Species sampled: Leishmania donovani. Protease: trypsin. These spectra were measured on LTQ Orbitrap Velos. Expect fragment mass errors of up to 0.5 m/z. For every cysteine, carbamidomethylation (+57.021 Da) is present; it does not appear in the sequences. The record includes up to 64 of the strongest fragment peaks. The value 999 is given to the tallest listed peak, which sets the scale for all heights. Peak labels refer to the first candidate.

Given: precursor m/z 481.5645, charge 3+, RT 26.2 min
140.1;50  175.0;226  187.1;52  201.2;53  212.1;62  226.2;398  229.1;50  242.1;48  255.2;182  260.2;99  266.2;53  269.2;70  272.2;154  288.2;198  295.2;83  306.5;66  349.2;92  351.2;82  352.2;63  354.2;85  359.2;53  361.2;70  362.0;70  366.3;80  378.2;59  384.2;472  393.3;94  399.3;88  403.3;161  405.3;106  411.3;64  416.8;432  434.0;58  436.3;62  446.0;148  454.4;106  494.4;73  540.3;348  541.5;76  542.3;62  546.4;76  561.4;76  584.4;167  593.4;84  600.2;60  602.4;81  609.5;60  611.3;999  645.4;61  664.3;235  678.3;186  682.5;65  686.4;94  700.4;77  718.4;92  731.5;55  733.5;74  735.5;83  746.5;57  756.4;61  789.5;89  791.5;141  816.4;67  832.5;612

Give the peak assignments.
a2 260.2 | b2 288.2 | y3 361.2 | b3 403.3 | y8^2 416.8 | b4 540.3 | b5-18 593.4 | b5 611.3 | y6 664.3 | y7 735.5 | y8 832.5

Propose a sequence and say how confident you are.
RMDHAPATSDVDK
Confidence: 0.98

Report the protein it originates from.
40S ribosomal protein S17, putative (CGC20_12800, E9BJZ5), residues 81 to 93.

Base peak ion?
m/z 611.3 is assigned as b5, that is, the first 5 residues (RMDHA), charge 1+.